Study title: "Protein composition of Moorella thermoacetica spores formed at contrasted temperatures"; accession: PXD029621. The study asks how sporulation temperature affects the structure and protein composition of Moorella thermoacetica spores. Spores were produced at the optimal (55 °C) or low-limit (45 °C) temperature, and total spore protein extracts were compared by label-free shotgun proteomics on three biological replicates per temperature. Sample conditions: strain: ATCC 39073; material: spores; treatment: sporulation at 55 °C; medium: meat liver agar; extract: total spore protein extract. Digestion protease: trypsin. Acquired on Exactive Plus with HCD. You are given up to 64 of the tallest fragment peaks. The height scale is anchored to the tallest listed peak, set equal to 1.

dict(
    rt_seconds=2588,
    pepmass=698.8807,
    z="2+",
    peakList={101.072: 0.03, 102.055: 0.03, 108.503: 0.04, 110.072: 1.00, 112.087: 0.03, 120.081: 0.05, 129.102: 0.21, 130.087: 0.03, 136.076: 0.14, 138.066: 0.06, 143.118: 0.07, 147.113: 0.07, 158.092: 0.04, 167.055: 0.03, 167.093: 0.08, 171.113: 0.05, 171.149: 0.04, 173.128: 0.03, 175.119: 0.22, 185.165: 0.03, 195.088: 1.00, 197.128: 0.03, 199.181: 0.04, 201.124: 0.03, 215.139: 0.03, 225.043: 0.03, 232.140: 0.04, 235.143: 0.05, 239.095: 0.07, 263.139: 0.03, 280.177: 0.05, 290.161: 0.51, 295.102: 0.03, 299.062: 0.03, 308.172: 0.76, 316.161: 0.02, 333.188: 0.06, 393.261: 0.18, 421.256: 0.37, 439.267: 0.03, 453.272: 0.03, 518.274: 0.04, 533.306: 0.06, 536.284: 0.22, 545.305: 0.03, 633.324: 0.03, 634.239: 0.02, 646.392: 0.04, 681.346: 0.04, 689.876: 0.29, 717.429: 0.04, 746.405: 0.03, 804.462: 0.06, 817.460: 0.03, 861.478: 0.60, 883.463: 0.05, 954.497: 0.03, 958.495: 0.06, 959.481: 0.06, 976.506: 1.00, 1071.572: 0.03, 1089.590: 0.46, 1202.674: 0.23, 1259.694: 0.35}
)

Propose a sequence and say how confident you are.
HGLIDGSALTVTGR
Match confidence: secure

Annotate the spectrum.
175.119 -> y1+, 232.140 -> y2+, 333.188 -> y3+, 533.306 -> y5+, 646.392 -> y6+, 717.429 -> y7+, 804.462 -> y8+, 861.478 -> y9+, 976.506 -> y10+, 1089.590 -> y11+, 1202.674 -> y12+, 1259.694 -> y13+, 195.088 -> b2+, 308.172 -> b3+, 421.256 -> b4+, 536.284 -> b5+, 158.092 -> y1-NH3+, 316.161 -> y3-NH3+, 958.495 -> y10-H2O+, 959.481 -> y10-NH3+, 1071.572 -> y11-H2O+, 290.161 -> b3-H2O+, 518.274 -> b5-H2O+, 167.093 -> a2+, 280.177 -> a3+, 393.261 -> a4+, 689.876 -> parent-H2O++, 143.118 -> int. GL-CO, 171.113 -> int. GL, 173.128 -> int. TV-CO, 197.128 -> int. LT-H2O, 201.124 -> int. TV, 215.139 -> int. LT, 110.072 -> imm H, 112.087 -> imm R-NH3

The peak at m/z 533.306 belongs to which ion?
The ion observed at m/z 533.306 is y5+. It represents the last 5 residues (TVTGR), charge 1+.

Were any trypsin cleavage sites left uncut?
No, none.

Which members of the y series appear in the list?
y1, y2, y3, y5, y6, y7, y8, y9, y10, y11, y12 and y13.